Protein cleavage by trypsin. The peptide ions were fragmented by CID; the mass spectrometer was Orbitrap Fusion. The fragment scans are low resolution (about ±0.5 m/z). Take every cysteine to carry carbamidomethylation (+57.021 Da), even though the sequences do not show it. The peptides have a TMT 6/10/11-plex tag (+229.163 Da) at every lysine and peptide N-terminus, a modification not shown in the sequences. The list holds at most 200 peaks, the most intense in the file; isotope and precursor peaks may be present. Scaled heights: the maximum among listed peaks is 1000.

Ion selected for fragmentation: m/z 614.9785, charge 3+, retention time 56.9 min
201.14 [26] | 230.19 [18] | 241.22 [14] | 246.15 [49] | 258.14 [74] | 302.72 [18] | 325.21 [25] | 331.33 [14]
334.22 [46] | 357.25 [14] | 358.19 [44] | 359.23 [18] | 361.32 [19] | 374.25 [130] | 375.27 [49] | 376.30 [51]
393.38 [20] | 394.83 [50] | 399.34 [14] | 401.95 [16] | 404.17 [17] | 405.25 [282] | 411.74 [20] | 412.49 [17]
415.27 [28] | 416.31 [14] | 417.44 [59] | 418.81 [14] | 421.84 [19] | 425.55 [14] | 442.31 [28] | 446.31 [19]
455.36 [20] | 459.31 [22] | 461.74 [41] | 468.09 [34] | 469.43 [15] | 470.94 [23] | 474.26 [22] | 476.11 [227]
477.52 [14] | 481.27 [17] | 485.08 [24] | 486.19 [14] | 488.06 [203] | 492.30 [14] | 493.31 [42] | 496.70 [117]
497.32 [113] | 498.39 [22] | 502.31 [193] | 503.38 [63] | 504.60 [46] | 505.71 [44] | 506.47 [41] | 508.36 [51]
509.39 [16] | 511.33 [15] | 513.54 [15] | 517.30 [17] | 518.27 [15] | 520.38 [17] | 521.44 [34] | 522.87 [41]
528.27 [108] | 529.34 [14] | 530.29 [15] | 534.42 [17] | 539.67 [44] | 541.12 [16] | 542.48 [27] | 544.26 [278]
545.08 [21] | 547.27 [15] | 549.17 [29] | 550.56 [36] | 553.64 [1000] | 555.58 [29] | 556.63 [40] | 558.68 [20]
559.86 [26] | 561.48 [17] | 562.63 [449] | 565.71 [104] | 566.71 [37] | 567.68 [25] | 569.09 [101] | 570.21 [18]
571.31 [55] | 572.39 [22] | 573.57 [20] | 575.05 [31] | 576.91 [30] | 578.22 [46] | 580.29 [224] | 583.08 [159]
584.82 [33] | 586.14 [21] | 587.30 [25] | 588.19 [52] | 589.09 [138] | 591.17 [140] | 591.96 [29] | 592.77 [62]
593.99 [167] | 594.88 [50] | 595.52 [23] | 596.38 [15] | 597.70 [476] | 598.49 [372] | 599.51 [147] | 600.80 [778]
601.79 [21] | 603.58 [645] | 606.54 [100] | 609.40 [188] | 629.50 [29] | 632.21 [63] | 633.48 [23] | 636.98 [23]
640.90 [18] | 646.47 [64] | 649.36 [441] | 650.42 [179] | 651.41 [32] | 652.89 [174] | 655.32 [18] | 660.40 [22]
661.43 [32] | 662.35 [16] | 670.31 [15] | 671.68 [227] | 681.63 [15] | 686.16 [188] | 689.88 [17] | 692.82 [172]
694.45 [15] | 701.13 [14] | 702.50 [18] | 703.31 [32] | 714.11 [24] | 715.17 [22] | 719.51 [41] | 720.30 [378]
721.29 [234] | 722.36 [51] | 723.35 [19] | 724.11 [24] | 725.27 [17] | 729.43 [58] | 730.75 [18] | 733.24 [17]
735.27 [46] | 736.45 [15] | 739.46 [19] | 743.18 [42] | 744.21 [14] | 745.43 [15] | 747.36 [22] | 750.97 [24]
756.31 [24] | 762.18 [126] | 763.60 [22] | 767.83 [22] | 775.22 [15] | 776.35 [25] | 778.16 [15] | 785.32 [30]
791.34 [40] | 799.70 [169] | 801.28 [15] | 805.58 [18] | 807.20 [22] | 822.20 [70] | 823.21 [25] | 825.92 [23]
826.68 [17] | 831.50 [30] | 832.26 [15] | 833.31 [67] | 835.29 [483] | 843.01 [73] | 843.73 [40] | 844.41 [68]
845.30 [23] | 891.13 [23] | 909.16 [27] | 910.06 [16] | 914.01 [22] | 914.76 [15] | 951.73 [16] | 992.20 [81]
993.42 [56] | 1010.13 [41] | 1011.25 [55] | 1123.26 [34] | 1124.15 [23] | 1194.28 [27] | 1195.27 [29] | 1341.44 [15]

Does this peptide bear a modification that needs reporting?
No, nothing to report.

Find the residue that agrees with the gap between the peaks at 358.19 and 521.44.
The observed gap, 163.25, agrees with the residue mass of tyrosine (Y), 163.06.

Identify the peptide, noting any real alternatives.
QYGDESTLAFQQAR
Est. probability: 99%
Also possible: none

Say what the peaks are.
246.15 is y2; 358.19 is b1; 374.25 is y3; 493.31 is a2; 496.70 is b7-H2O 2+; 502.31 is y4; 521.44 is b2; 553.64 is b8-H2O 2+; 562.63 is b8 2+; 589.09 is b9-H2O 2+; 597.70 is b9 2+; 609.40 is prec-H2O 3+; 649.36 is y5; 650.42 is y5 isotope; 652.89 is y12-H2O 2+; 671.68 is b10 2+; 720.30 is y6; 799.70 is b12 2+; 835.29 is b13 2+

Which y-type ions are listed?
y2, y3, y4, y5 and y6.

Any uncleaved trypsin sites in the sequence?
Count: 0.

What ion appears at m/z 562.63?
m/z 562.63 = b8 2+; the first 8 residues (QYGDESTL), charge 2+.